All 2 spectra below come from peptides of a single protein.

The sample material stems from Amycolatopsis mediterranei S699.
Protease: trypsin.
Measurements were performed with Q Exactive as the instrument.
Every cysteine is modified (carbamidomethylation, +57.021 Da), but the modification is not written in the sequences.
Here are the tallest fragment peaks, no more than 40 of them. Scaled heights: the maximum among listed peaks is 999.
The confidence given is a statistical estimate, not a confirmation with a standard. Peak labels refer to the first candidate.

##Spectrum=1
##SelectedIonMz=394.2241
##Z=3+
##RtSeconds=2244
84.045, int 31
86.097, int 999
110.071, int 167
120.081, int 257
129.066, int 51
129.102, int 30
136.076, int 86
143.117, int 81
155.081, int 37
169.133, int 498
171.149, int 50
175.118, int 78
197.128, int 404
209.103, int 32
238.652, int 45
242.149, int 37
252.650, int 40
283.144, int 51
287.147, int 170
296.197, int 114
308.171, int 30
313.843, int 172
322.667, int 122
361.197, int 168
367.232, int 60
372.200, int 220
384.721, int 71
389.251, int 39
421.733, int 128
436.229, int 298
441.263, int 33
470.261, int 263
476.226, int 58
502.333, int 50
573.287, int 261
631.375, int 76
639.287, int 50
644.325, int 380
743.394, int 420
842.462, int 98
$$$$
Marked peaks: 86.097: L/I immonium; 169.133: internal PV-CO; 743.394: y7; 197.128: internal PV; 644.325: y6; 436.229: y4; 470.261: y9++; 573.287: y5; 120.081: F immonium; 372.200: y7++; 313.843: y9+++; 287.147: y5++; 361.197: y3-H2O; 110.071: H immonium; 421.733: y8++; 322.667: y6++; 296.197: internal PVV; 842.462: y8; 175.118: y1; 367.232: internal GLPV; 129.066: b2; 242.149: b3; 209.103: internal AH; 308.171: internal VAH
Ranked matches:
#1 AGLPVVAHGFGR (99%)

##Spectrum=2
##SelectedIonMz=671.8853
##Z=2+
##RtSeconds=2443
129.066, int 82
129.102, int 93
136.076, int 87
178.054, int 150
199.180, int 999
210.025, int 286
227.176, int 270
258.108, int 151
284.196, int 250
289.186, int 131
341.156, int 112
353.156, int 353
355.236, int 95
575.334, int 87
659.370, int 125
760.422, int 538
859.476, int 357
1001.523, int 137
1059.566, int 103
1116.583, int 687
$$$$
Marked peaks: 199.180: a2; 1116.583: y12; 760.422: y8; 859.476: y9; 227.176: b2; 284.196: b3; 258.108: internal GAE; 289.186: y3; 659.370: y7; 1059.566: y11; 355.236: b4; 129.102: y1-H2O; 129.066: internal GA
Ranked matches:
#1 LLGAEVTAEAVAAK (99%)

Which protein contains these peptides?
Glycosyl transferase (RAM_04625, A0A9R0NRP5).

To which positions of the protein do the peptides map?
AGLPVVAHGFGR (134-145), LLGAEVTAEAVAAK (336-349).

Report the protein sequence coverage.
Residue count: 26 covered of 387 total (7%).